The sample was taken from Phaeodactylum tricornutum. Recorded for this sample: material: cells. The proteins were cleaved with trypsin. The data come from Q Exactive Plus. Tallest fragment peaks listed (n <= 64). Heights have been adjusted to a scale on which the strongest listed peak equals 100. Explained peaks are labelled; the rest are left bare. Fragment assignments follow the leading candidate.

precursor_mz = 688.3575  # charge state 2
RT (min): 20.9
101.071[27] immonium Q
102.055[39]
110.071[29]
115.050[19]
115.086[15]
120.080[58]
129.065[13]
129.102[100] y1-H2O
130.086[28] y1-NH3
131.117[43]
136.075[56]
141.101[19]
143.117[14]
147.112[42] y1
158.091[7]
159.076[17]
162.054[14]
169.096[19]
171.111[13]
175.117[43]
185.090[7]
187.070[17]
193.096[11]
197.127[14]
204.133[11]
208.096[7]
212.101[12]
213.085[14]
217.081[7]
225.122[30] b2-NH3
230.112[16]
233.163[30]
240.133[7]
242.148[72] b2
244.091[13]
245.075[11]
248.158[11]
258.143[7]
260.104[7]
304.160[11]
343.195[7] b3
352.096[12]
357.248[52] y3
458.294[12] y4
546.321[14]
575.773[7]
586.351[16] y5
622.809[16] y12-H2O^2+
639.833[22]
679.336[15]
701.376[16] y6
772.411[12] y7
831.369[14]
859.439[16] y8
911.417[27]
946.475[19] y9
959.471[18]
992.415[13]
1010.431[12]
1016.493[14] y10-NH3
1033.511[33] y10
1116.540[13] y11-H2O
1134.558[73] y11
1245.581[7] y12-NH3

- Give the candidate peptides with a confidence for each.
  IQTSSSADQTPLK [near certain]

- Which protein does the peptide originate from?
  Uncharacterized protein (PHATRDRAFT_23723, B7GCU2), residues 152 to 164.